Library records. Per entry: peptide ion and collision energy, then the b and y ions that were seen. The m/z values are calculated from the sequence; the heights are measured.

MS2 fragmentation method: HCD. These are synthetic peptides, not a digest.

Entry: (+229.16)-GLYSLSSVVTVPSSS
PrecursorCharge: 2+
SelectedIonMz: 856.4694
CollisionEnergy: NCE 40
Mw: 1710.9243
m_z: [193.082,280.114,287.192,377.167,400.276,563.339,650.371,763.455,850.487,937.519,1036.588,1135.656,1236.704]
relInt: [13,7,12,65,38,33,100,47,56,70,38,18,8]
label: ["y2","y3","b1","y4","b2","b3","b4","b5","b6","b7","b8","b9","b10"]

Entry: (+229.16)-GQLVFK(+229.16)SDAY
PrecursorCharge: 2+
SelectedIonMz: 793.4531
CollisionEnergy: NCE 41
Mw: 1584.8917
m_z: [182.081,287.192,415.250,528.334,566.368,609.884,627.403,667.398,702.916,774.471,812.435,959.504,1058.572,1171.656,1299.715]
relInt: [2,31,94,100,12,4,82,48,3,30,17,21,9,4,2]
label: ["y1","b1","b2","b3","b6^2","b7^2","b4","b8^2","b9^2","b5","y5","y6","y7","y8","y9"]

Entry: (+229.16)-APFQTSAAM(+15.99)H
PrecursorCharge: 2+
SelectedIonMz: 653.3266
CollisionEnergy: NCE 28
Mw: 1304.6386
m_z: [156.077,301.207,303.112,374.149,445.186,532.218,673.387,774.435,861.467,932.504,1003.541,1005.446,1150.576]
relInt: [100,12,12,7,5,3,7,8,9,26,49,13,51]
label: ["y1","b1","y2","y3","y4","y5","b4","b5","b6","b7","b8","y9","b9"]

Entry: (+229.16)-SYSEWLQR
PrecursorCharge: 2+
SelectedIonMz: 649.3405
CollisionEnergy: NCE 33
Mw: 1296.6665
m_z: [175.119,303.178,317.202,416.262,480.266,567.298,602.341,696.340,731.383,818.416,882.419,981.479,995.504,1123.562]
relInt: [85,9,28,5,15,12,52,100,4,10,59,14,31,20]
label: ["y1","y2","b1","y3","b2","b3","y4","b4","y5","y6","b5","y7","b6","b7"]

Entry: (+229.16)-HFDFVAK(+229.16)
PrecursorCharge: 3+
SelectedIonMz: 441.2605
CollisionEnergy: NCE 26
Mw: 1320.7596
m_z: [224.160,257.652,273.694,315.166,367.229,376.276,388.700,438.234,447.313,514.298,546.381,629.324,693.450,776.393,808.477,875.461]
relInt: [2,1,2,56,9,23,31,4,100,3,18,37,6,33,1,2]
label: ["y2^2","b2^2","y3^2","b3^2","b1","y1","b4^2","b5^2","y2","b2","y3","b3","y4","b4","y5","b5"]